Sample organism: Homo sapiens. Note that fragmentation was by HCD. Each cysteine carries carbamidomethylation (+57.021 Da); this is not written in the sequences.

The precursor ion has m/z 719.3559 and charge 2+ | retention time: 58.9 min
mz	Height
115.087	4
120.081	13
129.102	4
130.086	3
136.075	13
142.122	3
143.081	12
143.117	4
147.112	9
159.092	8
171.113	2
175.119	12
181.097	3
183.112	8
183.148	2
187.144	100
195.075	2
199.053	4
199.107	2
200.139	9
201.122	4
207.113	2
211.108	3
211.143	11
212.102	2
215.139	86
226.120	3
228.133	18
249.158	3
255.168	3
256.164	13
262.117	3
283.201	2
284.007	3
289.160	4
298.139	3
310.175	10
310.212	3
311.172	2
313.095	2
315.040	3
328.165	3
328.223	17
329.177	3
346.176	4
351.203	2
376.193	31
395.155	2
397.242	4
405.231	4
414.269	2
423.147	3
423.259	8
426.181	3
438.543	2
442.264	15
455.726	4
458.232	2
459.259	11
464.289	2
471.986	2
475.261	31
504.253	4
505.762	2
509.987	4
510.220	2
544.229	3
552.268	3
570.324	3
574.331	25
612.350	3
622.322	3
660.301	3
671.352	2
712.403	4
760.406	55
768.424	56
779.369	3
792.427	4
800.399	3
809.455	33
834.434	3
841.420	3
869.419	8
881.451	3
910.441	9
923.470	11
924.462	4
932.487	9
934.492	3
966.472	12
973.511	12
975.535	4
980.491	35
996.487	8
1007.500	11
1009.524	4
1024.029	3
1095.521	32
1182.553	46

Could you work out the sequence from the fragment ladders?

Converting the precursor at m/z 719.3559 (2+) to neutral mass gives 1436.697 Da.

From the C-terminus, the y series, with water plus one proton (19.018) as its origin:
y1 175.119: +156.101 = R
y2 289.160: +114.041 = N
y3 376.193: +87.033 = S
y4 475.261: +99.068 = V
y5 574.331: +99.070 = V
y6 760.406: +186.075 = W
y7 923.470: +163.064 = Y
y8 980.491: +57.021 = G
y9 1095.521: +115.030 = D
y10 1182.553: +87.032 = S
Delta (MH+ - last y): 255.15 = possibly R + V (order not shown)

From a start of one proton (1.007), the b ions read from the N-terminal end:
b2 143.081: +142.074 = maybe A + A
b3 256.164: +113.083 = L/I

These steps get as far as {142.074}LSDGYWVVSNR, leaving the gaps open. L = Leu or Ile.

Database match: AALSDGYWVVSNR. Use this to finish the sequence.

AA accounts for the 142.074 gap (calc. 142.074).
Peptide mass: 1436.705 Da (calculated).

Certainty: 99%
Ions assigned:
m/z 760.406: y6
m/z 1182.553: y10
m/z 980.491: y8
m/z 1095.521: y9
m/z 475.261: y4
m/z 376.193: y3
m/z 574.331: y5
m/z 136.075: immonium Y
m/z 256.164: b3
m/z 143.081: b2
m/z 175.119: y1
m/z 923.470: y7
m/z 159.092: immonium W
m/z 115.087: a2
m/z 289.160: y2
m/z 423.147: int SDGY
m/z 660.301: b7-H2O